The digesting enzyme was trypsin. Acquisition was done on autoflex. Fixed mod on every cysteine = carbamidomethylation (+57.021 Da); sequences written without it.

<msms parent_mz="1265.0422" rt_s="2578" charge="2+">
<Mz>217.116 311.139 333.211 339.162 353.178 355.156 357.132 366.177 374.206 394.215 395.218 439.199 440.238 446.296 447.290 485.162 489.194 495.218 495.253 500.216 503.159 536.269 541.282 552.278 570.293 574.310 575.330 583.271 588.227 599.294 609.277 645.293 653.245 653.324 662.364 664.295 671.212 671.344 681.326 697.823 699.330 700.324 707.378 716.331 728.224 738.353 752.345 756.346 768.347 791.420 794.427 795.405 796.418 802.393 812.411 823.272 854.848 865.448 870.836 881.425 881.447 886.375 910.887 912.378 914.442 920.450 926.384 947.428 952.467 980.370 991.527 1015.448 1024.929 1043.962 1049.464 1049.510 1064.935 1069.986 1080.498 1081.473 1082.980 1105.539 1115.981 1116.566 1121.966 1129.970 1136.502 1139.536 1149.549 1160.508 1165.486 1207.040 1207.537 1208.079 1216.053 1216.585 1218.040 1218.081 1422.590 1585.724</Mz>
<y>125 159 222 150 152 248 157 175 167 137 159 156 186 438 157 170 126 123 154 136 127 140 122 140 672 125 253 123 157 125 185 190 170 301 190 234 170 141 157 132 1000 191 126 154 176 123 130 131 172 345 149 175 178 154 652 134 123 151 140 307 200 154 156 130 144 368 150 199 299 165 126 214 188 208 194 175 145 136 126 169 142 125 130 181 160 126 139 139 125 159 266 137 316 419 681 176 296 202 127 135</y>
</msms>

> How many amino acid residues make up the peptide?
24 residues.

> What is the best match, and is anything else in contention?
#1 LSGSGPAELS[Phospho]AGEDEEEESELVSK (prob. 99%)

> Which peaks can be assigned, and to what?
333.211 y3, 446.296 y4, 575.330 y5, 662.364 y6, 791.420 y7, 920.450 y8, 1049.510 y9, 1422.590 y12, 570.293 b7, 699.330 b8, 812.411 b9, 217.116 y2-NH3, 1015.448 y19-H3PO4++, 1043.962 y20-H3PO4++, 1115.981 y22-H3PO4++, 552.278 b7-H2O, 681.326 b8-H2O, 881.447 b10-H3PO4, 952.467 b11-H3PO4, 1216.053 prec-H3PO4++, 503.159 internal EDEE

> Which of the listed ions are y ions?
y3, y4, y5, y6, y7, y8, y9 and y12.

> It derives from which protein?
Rho GTPase-activating protein 9 (ARHGAP9, Q9BRR9), residues 466 to 489.

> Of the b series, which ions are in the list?
b7, b8 and b9.